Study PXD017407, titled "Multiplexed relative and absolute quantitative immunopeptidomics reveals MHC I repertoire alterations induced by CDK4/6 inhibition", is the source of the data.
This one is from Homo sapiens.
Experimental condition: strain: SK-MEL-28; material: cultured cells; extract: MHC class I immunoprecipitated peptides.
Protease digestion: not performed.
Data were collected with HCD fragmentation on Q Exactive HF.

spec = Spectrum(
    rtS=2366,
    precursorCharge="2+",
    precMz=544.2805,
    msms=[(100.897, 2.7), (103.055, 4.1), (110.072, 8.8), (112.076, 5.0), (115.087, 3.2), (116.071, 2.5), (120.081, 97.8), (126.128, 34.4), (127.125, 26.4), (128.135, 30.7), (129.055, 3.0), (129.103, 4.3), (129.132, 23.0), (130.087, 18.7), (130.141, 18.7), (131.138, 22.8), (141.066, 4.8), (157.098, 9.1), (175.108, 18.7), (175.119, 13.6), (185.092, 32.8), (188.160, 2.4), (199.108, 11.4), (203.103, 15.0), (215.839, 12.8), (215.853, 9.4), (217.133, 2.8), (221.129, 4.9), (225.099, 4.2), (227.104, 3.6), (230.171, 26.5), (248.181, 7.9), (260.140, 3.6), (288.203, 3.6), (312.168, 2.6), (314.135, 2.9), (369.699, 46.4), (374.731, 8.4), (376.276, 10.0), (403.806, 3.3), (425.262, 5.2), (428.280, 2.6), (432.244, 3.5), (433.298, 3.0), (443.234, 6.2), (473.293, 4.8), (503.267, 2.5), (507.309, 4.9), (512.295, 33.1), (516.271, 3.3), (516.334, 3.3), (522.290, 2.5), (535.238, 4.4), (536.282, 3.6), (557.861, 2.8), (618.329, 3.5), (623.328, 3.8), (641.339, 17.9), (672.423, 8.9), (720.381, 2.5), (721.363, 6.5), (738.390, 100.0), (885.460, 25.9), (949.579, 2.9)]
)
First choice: TTFPESHLR (99%)
Mods: none; Chemical formula: C48H74N14O15; Calculated monoisotopic mass: 1086.5458 Da; Matched intensity: 56%; Backbone bonds with an ion: 7 of 8; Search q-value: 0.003; Source protein: Gamma-interferon-inducible protein 16 (IFI16, Q16666); Residues: 419-427; Species: Homo sapiens; Neutral mass: 1086.546 Da; Order not shown by the fragments: none
Peak labels: 110.072 immonium H; 120.081 immonium F; 175.108 a2; 175.119 y1; 185.092 b2-H2O; 199.108 int PE-CO; 203.103 b2; 225.099 int SH; 227.104 int PE; 288.203 y2; 312.168 y5-H2O^2+; 314.135 int PES; 369.699 y6^2+; 425.262 y3; 443.234 y7^2+; 512.295 y4; 623.328 y5-H2O; 641.339 y5; 720.381 y6-H2O; 721.363 y6-NH3; 738.390 y6; 885.460 y7